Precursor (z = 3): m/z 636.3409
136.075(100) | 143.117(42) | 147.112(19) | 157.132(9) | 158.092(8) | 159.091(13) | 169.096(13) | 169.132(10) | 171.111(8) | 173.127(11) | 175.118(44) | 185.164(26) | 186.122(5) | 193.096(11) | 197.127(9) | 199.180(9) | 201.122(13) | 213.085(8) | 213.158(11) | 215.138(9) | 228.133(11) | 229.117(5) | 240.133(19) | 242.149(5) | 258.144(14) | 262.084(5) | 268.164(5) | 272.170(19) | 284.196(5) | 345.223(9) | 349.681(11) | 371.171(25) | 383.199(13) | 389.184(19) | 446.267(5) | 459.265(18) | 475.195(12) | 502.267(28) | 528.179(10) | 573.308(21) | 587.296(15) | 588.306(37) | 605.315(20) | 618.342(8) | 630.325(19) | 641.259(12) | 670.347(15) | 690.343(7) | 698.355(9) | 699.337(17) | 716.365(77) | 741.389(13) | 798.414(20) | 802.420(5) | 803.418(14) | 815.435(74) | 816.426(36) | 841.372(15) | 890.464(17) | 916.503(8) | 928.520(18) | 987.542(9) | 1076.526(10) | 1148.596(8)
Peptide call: [+57.0215]-ISM[+15.9949]LAVAGYLVQENGIR, more likely than not
Precursor neutral mass: 1906.001 Da
Fragment annotation: 136.075 immonium Y; 143.117 a1; 158.092 y1-NH3; 171.111 b1; 175.118 y1; 185.164 internal LV-CO; 213.158 internal LV; 228.133 internal VQ; 240.133 b2-H2O; 242.149 internal AVA; 258.144 b2; 284.196 internal LAV; 345.223 y3; 349.681 y6-H2O++; 459.265 y4; 588.306 y5; 698.355 y6-H2O; 699.337 y6-NH3; 716.365 y6; 741.389 b7-H2O; 798.414 b8-H2O; 815.435 y7; 816.426 b8; 928.520 y8; 1148.596 y10

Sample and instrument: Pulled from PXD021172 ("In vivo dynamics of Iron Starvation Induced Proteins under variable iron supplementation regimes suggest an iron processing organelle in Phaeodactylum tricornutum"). Sample: Phaeodactylum tricornutum. The sample: material: cells. The sample was digested using trypsin. Instrument used: Q Exactive Plus.